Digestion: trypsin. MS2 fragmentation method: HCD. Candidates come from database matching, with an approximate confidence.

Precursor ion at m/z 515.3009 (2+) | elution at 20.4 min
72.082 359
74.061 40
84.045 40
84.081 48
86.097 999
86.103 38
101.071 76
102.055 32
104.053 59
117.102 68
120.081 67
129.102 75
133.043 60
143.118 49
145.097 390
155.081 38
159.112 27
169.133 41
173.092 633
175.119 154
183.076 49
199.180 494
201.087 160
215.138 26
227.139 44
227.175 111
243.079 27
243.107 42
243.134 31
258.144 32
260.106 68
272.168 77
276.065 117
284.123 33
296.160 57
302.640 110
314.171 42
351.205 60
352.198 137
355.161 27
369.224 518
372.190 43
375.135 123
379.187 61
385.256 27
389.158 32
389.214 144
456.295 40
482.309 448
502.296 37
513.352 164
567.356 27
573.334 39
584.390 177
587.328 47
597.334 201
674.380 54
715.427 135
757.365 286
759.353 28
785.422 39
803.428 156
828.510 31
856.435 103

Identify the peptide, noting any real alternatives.
LIETAINQK (almost certain)

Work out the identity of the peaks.
389.21 y3; 502.30 y4; 573.33 y5; 674.38 y6; 803.43 y7; 227.18 b2; 129.10 y1-18; 258.14 y2-17; 372.19 y3-17; 785.42 y7-18; 199.18 a2; 74.06 imm T; 84.05 imm E-18; 84.08 imm K-17; 86.10 imm L/I; 101.07 imm Q; 102.06 imm E
Likely interfering peptide: TAVC(cam)DIPPR (2+, m/z 514.76): 173.09 b2; 175.12 y1; 369.22 y3; 482.31 y4; 597.33 y5; 757.37 y6; 856.44 y7